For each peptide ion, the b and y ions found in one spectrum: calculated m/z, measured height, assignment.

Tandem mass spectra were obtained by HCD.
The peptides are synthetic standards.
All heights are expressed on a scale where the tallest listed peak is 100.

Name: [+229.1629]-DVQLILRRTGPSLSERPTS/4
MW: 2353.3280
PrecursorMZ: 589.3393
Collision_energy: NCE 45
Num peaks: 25
106.050 10 y1
207.098 10 y2
304.150 28 y3
345.197 74 b1
408.598 6 b8³⁺
444.266 64 b2
460.251 15 y4
461.287 50 b10³⁺
522.649 8 b12³⁺
534.342 6 b7²⁺
560.344 4 b13³⁺
572.324 100 b3
632.369 31 b15³⁺
670.720 21 y18³⁺
676.326 58 y6
684.402 8 b16³⁺
685.408 41 b4
789.410 18 y7
798.492 9 b5
876.442 17 y8
911.576 5 b6
948.049 8 b15²⁺
973.495 8 y9
1030.516 8 y10
1131.564 3 y11

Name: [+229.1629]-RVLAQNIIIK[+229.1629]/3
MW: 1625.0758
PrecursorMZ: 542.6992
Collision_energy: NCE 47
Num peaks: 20
193.639 16 b1²⁺
243.174 4 b2²⁺
299.716 8 b3²⁺
335.234 13 b4²⁺
376.276 100 y1
386.271 18 b1
399.263 51 b5²⁺
456.285 79 b6²⁺
485.340 4 b2
489.360 90 y2
512.827 9 b7²⁺
569.369 1 b8²⁺
598.424 6 b3
602.444 39 y3
669.461 15 b4
715.528 4 y4
797.519 16 b5
911.562 32 b6
1024.646 3 b7
1137.731 1 b8

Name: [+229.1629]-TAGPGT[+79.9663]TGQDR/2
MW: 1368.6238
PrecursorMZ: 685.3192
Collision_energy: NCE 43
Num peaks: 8
175.119 100 y1
290.146 8 y2
331.218 48 b1
402.255 39 b2
459.276 52 b3
475.226 12 y4
576.274 27 y5
613.351 22 b5

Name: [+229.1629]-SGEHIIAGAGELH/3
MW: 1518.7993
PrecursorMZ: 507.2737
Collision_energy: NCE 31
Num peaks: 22
156.077 43 y1
269.161 13 y2
320.666 100 b4²⁺
377.208 42 b5²⁺
398.203 1 y3
433.750 14 b6²⁺
455.225 5 y4
469.269 8 b7²⁺
497.780 7 b8²⁺
503.266 30 b3
526.262 3 y5
533.298 3 b9²⁺
561.809 5 b10²⁺
583.283 16 y6
626.330 7 b11²⁺
640.325 47 b4
654.321 26 y7
682.872 2 b12²⁺
753.409 5 b5
767.405 19 y8
866.493 2 b6
880.489 2 y9

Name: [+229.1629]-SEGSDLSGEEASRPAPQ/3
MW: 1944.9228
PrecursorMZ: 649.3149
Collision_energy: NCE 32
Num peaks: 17
147.076 9 y1
244.129 100 y2
412.219 18 y4
568.320 14 y5
655.352 48 y6
705.325 93 b5
726.389 52 y7
767.863 72 b13²⁺
818.409 40 b6
851.908 72 b15²⁺
855.432 34 y8
905.441 32 b7
962.463 19 b8
984.474 11 y9
1041.496 23 y10
1091.505 14 b9
1128.528 12 y11

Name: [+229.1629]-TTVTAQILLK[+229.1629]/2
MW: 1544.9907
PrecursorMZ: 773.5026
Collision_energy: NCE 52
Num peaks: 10
331.218 80 b1
376.276 42 y1
432.266 100 b2
489.360 17 y2
531.334 53 b3
602.444 8 y3
632.382 58 b4
703.419 30 b5
715.528 2 y4
831.477 17 b6

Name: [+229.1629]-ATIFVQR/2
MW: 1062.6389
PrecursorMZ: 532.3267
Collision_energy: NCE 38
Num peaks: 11
175.119 74 y1
301.207 20 b1
303.178 6 y2
331.703 4 y5²⁺
402.255 28 b2
515.339 67 b3
549.314 10 y4
662.398 100 y5
761.476 35 b5
763.446 21 y6
889.534 14 b6

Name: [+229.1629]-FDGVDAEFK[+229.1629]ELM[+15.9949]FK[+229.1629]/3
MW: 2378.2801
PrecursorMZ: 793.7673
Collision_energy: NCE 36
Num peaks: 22
376.276 18 y1
377.239 14 b1
492.266 52 b2
523.344 16 y2
549.287 7 b3
635.386 2 y6²⁺
648.355 8 b4
670.380 3 y3
708.920 3 y7²⁺
734.398 12 b9²⁺
763.382 38 b5
773.441 100 y8²⁺
783.464 3 y4
798.919 18 b10²⁺
808.960 6 y9²⁺
855.461 10 b11²⁺
866.473 1 y10²⁺
928.979 1 b12²⁺
944.518 12 y12²⁺
963.462 11 b7
1002.032 3 y13²⁺
1110.531 3 b8

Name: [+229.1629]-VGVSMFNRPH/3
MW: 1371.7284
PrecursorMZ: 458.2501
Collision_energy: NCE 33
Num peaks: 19
156.077 26 y1
253.130 18 y2
262.140 2 y4²⁺
329.239 14 b1
335.675 16 y5²⁺
386.260 66 b2
401.195 7 y6²⁺
409.231 8 y3
444.711 4 y7²⁺
485.328 72 b3
523.274 61 y4
560.810 9 b8²⁺
572.361 100 b4
609.337 6 b9²⁺
670.342 79 y5
703.401 22 b5
801.382 14 y6
850.469 1 b6
888.414 8 y7

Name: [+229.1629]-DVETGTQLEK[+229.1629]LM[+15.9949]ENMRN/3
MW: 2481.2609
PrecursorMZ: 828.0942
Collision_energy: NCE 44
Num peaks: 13
133.061 4 y1
289.162 7 y2
345.197 100 b1
444.266 28 b2
573.308 38 b3
674.356 14 b4
731.377 14 b5
780.438 7 b10²⁺
832.425 10 b6
836.980 2 b11²⁺
960.484 10 b7
1073.568 7 b8
1202.610 5 b9

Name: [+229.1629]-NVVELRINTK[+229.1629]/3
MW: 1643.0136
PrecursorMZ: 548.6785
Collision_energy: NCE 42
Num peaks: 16
344.213 56 b1
376.276 68 y1
430.779 6 y5²⁺
443.282 78 b2
470.793 16 b6²⁺
477.323 36 y2
487.321 100 y6²⁺
542.350 65 b3
551.843 9 y7²⁺
584.356 6 b8²⁺
591.366 57 y3
601.377 14 y8²⁺
650.911 11 y9²⁺
671.393 88 b4
704.450 38 y4
784.477 16 b5

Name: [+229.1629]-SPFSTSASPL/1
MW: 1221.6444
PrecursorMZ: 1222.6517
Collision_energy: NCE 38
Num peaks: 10
229.155 24 y2
316.187 6 y3
317.202 100 b1
414.255 6 b2
561.323 34 b3
648.355 47 b4
749.403 25 b5
836.435 53 b6
907.472 32 b7
994.504 19 b8

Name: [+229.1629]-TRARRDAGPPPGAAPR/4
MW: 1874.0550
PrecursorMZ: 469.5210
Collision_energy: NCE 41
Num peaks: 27
175.119 10 y1
244.163 2 b2²⁺
272.172 10 y2
284.664 6 y6²⁺
290.858 8 b5³⁺
329.200 2 b6³⁺
333.190 3 y7²⁺
343.209 5 y3
352.879 2 b7³⁺
357.732 4 b4²⁺
371.886 13 b8³⁺
404.237 39 b9³⁺
414.246 6 y4
435.783 3 b5²⁺
436.588 24 b10³⁺
471.267 44 y5
487.946 4 b12³⁺
511.625 3 b13³⁺
528.815 3 b7²⁺
535.304 3 b14³⁺
557.326 3 b8²⁺
568.320 100 y6
665.373 26 y7
731.415 4 b12²⁺
762.426 4 y8
766.934 2 b13²⁺
890.484 3 y10

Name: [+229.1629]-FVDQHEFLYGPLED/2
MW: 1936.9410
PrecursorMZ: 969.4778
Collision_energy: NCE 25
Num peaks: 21
473.224 51 y4
530.246 76 y5
566.785 39 b7²⁺
591.334 36 b3
623.327 73 b8²⁺
693.309 39 y6
704.859 39 b9²⁺
719.393 12 b4
733.369 42 b10²⁺
781.896 15 b11²⁺
806.393 13 y7
838.438 51 b12²⁺
856.451 15 b5
902.959 100 b13²⁺
953.461 10 y8
985.494 15 b6
1132.562 30 b7
1245.646 52 b8
1347.622 7 y11
1408.710 57 b9
1465.731 25 b10